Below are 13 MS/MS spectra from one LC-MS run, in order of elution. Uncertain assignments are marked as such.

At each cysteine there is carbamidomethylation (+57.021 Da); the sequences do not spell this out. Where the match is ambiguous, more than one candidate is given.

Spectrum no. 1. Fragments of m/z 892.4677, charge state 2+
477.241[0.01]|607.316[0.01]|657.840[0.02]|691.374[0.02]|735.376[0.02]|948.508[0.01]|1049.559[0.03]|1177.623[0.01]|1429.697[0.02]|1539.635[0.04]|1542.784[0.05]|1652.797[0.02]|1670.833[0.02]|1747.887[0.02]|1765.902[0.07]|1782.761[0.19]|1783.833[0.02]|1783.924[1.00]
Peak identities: y4 (477.241); b5 (607.316); y12++ (657.840); y6 (691.374); b6 (735.376); y9 (948.508); y10 (1049.559); y11 (1177.623); y13 (1429.697); y14 (1542.784); y15 (1670.833); precursor (1783.924)
Shortlist:
1. LQLDHQTGSLTITNSR (fairly confident, 90%)
Explained intensity: 78%
Cleavages seen: 9 of 15
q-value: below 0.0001
Order taken from the database: G8-L10, T11-I12, T13-R16

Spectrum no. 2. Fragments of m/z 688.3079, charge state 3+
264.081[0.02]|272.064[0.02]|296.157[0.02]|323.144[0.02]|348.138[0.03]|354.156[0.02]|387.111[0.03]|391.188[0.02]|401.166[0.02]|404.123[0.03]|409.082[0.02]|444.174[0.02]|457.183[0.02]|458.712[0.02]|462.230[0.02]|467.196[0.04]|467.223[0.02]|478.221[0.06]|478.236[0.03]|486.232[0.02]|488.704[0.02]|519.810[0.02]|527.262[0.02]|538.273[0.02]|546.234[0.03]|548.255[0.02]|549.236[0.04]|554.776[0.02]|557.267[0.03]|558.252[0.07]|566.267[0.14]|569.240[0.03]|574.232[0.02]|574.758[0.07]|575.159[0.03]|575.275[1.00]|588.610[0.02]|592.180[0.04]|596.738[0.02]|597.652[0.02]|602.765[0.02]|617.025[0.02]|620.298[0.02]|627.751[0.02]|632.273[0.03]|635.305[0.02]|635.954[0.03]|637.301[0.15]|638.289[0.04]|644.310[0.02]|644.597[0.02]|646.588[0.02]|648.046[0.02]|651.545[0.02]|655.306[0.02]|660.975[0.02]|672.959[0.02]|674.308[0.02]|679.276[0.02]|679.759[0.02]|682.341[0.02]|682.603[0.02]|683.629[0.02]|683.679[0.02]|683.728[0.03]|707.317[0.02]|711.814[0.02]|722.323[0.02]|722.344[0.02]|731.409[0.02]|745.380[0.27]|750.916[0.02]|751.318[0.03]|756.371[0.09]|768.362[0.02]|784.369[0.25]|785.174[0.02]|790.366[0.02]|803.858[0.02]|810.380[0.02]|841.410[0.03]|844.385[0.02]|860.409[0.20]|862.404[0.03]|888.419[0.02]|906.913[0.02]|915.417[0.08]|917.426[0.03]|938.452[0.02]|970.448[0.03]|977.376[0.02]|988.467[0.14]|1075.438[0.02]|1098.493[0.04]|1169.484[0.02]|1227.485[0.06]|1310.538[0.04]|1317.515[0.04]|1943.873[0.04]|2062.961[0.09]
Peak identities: internal-HGQ (323.144); y3 (391.188); internal-PSSE (401.166); internal-CQD (404.123); b5 (467.196); y4 (478.221); y9-NH3++ (486.232); a6 (538.273); b6-H2O (548.255); b6-NH3 (549.236); y5-H2O (557.267); y5-NH3 (558.252); b6 (566.267); y10++ (574.758); y5 (575.275); b7 (637.301); b13-H2O++ (679.276); b13-NH3++ (679.759); y7 (745.380); a8 (756.371); b8 (784.369); y8 (860.409); b9 (915.417); y9-H2O (970.448); y9 (988.467); b10 (1075.438)
Shortlist:
1. SGHGQVAFMCQDGIPSSER (confident, 99%)
Explained intensity: 62%
Cleavages seen: 11 of 18
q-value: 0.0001
Order taken from the database: S1-Q5, G13-I14, S17-R19

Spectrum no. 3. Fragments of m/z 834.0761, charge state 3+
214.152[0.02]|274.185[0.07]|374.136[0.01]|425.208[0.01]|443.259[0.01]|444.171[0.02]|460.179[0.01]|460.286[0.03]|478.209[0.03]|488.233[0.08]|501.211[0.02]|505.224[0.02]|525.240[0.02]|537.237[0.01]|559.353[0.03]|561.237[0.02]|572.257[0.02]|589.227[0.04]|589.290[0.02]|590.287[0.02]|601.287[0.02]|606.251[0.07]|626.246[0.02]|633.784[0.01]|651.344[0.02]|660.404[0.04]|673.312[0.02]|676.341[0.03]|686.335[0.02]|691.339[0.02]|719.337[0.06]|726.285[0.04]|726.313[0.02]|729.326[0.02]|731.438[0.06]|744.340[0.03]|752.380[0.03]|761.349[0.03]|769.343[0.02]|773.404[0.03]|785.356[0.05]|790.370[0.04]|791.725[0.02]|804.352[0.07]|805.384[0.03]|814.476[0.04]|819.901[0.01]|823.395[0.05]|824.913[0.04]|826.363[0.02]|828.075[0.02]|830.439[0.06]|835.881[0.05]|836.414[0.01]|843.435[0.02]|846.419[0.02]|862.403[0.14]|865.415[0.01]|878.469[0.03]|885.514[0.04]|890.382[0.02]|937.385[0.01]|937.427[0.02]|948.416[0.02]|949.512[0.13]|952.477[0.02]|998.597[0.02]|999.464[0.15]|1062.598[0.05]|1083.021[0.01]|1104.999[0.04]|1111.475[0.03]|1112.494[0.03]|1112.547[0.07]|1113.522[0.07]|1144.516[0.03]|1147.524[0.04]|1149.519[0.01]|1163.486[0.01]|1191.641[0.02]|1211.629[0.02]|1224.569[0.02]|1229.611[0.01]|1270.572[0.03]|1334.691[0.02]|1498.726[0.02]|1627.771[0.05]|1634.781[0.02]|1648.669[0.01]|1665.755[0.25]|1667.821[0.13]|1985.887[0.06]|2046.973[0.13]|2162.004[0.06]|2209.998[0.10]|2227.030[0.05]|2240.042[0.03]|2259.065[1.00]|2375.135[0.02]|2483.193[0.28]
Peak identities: a2 (214.152); y2 (274.185); y6 (676.341); y7 (805.384); b15++ (819.901); precursor-H2O+++ (828.075); y8 (862.403); y9 (999.464); b21-H2O++ (1104.999); y10 (1112.547); b10-H2O (1113.522); y11 (1211.629); y14 (1498.726); y15 (1627.771); y19 (2046.973); y20 (2162.004); b21-NH3 (2209.998); b21 (2227.030); y21 (2259.065)
Shortlist:
1. QLPDGSFKEESAVIHGEMVGDVR (confident, 99%)
Explained intensity: 42%
Cleavages seen: 12 of 22
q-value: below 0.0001
Order taken from the database: Q1-L2, G5-K8, E10-A12, M18-D21, V22-R23

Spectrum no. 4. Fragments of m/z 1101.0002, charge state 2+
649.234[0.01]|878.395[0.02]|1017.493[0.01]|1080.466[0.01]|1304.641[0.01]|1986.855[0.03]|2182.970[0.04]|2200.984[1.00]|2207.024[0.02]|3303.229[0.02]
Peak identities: y15++ (878.395); y8 (1017.493); y11 (1304.641); y17 (1986.855); precursor (2200.984)
Shortlist:
1. LTCACSGFTVSSTSMHWIR (tentative, 60%)
2. other (tentative, 40%)

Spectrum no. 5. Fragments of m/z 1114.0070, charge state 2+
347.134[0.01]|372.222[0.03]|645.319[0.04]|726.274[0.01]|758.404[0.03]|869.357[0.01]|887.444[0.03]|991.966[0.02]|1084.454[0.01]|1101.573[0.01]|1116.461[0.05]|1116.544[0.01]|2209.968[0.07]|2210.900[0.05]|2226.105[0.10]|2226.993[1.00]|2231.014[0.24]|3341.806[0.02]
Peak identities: b3 (347.134); y4 (372.222); y7 (645.319); b6 (726.274); y8 (758.404); y9 (887.444); y11 (1101.573); precursor (2226.993)
Shortlist:
1. MNTYDTGDEVTLEITGDPGAK (fairly confident, 90%)
Explained intensity: 67%
Cleavages seen: 7 of 20
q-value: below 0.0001
Order taken from the database: M1-T3, Y4-T6, G7-V10, T11-L12, T15-D17, P18-K21

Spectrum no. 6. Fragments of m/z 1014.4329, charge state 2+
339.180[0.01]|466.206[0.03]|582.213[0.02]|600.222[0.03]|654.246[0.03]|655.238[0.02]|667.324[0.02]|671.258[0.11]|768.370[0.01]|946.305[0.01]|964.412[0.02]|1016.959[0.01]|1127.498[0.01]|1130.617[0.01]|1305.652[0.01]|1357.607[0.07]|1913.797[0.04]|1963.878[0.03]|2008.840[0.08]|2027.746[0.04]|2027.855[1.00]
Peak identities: y4 (466.206); b6-H2O (582.213); b6 (600.222); b7 (671.258); y11 (1357.607); y17 (1913.797); precursor (2027.855)
Shortlist:
1. NPDGSEAPWCFTSLSGM[+15.9949]R (tentative, 60%)
2. other (tentative, 40%)

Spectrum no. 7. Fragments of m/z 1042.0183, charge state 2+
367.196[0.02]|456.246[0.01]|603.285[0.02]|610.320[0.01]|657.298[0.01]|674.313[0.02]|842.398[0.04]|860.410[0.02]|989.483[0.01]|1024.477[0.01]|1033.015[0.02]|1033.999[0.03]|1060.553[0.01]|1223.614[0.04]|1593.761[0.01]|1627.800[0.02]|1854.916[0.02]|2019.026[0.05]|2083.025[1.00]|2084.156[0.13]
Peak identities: y3 (367.196); b4 (456.246); b5 (603.285); b6-CH4SO (610.320); b6-NH3 (657.298); b6 (674.313); b8-H2O (842.398); b8 (860.410); precursor-H2O++ (1033.015); y9 (1060.553); y10 (1223.614); y14 (1627.800); y16 (1854.916); precursor (2083.025)
Shortlist:
1. DINLM[+15.9949]ASVYPAFQHLGYK (fairly confident, 90%)
Explained intensity: 83%
Cleavages seen: 7 of 17
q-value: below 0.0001
Order taken from the database: D1-I2, N3-L4, S7-V8, P10-L15, G16-K18

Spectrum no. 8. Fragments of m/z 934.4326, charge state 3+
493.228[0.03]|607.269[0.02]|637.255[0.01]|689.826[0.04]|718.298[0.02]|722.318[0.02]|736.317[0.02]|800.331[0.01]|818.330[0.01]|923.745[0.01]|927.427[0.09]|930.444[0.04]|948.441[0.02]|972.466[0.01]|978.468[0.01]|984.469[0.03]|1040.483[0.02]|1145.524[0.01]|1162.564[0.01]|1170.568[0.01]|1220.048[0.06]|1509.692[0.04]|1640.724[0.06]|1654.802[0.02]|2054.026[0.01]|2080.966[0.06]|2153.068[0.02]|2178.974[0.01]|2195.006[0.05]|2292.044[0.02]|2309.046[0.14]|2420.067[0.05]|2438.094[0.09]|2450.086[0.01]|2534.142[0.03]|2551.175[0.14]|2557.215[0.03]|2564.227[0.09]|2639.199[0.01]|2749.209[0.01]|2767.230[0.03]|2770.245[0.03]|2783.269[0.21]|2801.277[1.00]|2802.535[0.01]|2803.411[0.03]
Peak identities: b4 (493.228); b5 (607.269); y12++ (689.826); b7-NH3 (818.330); y16++ (927.427); b8 (948.441); y13 (1509.692); y14 (1640.724); y18 (2080.966); y19 (2195.006); y20 (2309.046); y21-H2O (2420.067); y21 (2438.094); y22-NH3 (2534.142); y22 (2551.175); precursor (2801.277)
Shortlist:
1. YSLENNNINVMMGPIFDHDHDGLR (fairly confident, 90%)
Explained intensity: 69%
Cleavages seen: 9 of 23
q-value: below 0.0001
Order taken from the database: Y1-S2, N7-I8, N9-V10, G13-R24

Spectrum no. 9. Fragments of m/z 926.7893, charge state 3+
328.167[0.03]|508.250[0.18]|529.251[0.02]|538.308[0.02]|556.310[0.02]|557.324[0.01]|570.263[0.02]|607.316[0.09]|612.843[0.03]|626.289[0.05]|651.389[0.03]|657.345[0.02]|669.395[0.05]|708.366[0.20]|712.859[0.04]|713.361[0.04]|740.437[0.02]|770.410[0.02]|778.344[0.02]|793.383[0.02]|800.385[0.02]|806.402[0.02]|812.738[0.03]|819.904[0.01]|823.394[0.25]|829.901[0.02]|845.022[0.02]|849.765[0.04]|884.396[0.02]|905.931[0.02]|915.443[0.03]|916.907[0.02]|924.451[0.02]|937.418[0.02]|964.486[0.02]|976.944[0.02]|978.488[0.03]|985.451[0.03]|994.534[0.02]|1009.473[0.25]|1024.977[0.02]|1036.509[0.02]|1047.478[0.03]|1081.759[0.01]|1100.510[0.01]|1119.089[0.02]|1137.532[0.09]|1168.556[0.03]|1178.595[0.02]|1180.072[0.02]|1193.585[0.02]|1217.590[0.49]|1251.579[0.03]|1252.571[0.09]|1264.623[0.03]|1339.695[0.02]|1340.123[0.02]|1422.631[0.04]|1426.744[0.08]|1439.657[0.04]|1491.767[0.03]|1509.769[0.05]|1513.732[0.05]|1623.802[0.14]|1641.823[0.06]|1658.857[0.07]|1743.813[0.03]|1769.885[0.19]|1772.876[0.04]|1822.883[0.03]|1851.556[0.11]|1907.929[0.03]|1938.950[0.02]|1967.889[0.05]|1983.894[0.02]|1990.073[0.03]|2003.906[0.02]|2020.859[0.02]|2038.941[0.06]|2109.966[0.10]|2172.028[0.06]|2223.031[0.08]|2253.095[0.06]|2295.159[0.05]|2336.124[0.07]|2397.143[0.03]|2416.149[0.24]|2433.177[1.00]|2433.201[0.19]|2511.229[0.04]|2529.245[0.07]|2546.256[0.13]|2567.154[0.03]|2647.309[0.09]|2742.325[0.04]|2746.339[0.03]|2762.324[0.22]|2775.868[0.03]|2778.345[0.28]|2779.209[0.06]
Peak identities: b3-H2O (328.167); y4 (508.250); b5-H2O (538.308); b5 (556.310); y5 (607.316); b11++ (612.843); y10++ (626.289); b6-H2O (651.389); b6 (669.395); y6 (708.366); b7 (740.437); y7 (823.394); b17++ (978.488); y8 (1009.473); y9 (1137.532); y20++ (1168.556); y10 (1251.579); y22-H2O++ (1264.623); b12 (1339.695); y12-NH3 (1422.631); b13 (1426.744); y12 (1439.657); b14-H2O (1509.769); b15-H2O (1623.802); b15 (1641.823); b16 (1769.885); b17-NH3 (1938.950); y16 (1967.889); y17 (2038.941); y18 (2109.966); b19 (2172.028); y19 (2223.031); b20-H2O (2253.095); y20 (2336.124); y21-NH3 (2416.149); y21 (2433.177); y22-NH3 (2529.245); y22 (2546.256); y23 (2647.309); precursor (2778.345)
Shortlist:
1. MTLPLIAAHYLDSTNQWDTVGFER (confident, 99%)
Explained intensity: 63%
Cleavages seen: 18 of 23
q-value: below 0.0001
Order taken from the database: H9-L11, G21-R24

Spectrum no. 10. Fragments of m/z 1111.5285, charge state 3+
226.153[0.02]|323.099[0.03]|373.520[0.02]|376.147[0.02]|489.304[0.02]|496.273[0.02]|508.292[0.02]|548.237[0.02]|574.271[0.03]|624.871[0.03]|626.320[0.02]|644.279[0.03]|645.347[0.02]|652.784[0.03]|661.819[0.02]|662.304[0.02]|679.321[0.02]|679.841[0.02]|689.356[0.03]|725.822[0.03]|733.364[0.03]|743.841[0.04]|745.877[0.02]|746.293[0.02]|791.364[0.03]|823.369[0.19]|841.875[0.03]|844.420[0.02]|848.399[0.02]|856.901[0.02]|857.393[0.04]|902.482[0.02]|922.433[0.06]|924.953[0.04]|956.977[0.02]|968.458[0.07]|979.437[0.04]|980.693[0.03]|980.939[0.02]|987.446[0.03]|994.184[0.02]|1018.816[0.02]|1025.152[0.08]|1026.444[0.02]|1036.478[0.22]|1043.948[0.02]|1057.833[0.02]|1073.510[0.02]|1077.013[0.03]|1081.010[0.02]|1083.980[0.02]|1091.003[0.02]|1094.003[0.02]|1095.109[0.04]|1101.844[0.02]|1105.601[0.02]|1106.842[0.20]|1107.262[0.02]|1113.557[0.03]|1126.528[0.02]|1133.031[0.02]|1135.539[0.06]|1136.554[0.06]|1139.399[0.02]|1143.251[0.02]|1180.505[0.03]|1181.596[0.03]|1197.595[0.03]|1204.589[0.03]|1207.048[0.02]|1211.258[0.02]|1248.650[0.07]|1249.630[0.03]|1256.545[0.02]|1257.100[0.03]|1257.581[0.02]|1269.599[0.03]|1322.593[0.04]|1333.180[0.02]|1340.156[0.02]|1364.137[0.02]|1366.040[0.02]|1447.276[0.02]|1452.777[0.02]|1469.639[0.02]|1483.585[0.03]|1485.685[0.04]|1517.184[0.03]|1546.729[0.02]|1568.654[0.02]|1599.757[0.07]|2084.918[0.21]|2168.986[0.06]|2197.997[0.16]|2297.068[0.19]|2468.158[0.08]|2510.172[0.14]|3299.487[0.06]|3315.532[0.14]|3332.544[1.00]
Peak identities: y2-H2O (226.153); b5 (644.279); y12-H2O++ (679.841); y13++ (745.877); y7 (823.369); b14-H2O++ (848.399); b14++ (857.393); y8 (922.433); y9 (1036.478); b18-NH3++ (1091.003); y10 (1135.539); y11 (1248.650); b11 (1322.593); b12 (1485.685); b17 (2084.918); b18 (2197.997); b19 (2297.068); b21 (2510.172); precursor (3332.544)
Shortlist:
1. FDPHFTSTELFYIDENQIVNVDM[+15.9949]M[+15.9949]LGPK (fairly confident, 90%)
Explained intensity: 49%
Cleavages seen: 10 of 27
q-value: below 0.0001
Order taken from the database: F1-F5, T6-F11, I13-D14, N16-Q17, D22-K28

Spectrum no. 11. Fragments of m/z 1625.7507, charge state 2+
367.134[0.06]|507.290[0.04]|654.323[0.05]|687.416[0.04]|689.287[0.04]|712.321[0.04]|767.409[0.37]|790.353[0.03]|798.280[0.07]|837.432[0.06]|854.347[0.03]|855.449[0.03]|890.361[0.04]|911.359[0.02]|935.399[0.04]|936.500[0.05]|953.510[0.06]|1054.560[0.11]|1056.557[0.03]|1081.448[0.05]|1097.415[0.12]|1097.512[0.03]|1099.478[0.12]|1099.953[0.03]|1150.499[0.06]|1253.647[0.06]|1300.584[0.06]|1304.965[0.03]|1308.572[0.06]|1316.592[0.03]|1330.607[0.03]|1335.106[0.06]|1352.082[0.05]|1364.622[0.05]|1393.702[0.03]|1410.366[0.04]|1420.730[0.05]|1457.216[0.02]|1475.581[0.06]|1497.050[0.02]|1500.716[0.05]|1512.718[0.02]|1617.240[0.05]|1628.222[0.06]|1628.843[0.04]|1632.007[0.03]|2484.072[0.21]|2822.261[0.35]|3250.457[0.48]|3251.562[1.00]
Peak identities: b7 (654.323); b8 (767.409); y6 (798.280); y7 (911.359); b10-NH3 (936.500); b10 (953.510); b11 (1054.560); y11 (1364.622); b15 (1393.702); precursor-NH3++ (1617.240); y23 (2484.072); y27 (2822.261)
Shortlist:
1. [-17.0265]-QLGFPGAISVTPGGQYGEGSGPIWLDDM[+15.9949]NCK (fairly confident, 90%)
Explained intensity: 31%
Cleavages seen: 9 of 30
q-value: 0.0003
Order taken from the database: Q1-F4, P5-A7, S9-V10, P12-Q15, Y16-S20, G21-W24, D26-K31

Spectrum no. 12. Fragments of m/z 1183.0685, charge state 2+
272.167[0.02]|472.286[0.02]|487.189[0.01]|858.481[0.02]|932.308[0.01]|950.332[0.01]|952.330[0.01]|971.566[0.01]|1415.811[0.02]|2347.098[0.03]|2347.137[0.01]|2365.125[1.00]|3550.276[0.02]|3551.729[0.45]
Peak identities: y2 (272.167); y4 (472.286); b4 (487.189); y7 (858.481); b8-H2O (932.308); b8 (950.332); y8 (971.566); y12 (1415.811); precursor (2365.125)
Shortlist:
1. WNDASCDTPLSFICLISIPR (fairly confident, 90%)
Explained intensity: 68%
Cleavages seen: 6 of 19
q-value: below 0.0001
Order taken from the database: W1-A4, S5-T8, P9-F12, C14-I16, S17-I18, P19-R20

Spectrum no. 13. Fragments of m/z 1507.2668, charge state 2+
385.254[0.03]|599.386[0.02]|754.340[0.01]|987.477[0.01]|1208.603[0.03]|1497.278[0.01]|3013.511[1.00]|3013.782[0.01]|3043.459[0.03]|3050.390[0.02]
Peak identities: y3 (385.254); y5 (599.386); b6 (754.340); b10 (1208.603); precursor (3013.511)
Shortlist:
1. FDIYQSPLMIGAAASAYMINDAATILPR (tentative, 60%)
2. other (tentative, 40%)

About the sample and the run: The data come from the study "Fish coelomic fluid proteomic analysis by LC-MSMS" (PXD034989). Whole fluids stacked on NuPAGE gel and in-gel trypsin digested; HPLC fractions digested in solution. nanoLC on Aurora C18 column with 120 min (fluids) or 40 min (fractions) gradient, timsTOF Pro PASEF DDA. Protein digestion was performed with trypsin. Instrument: timsTOF Pro.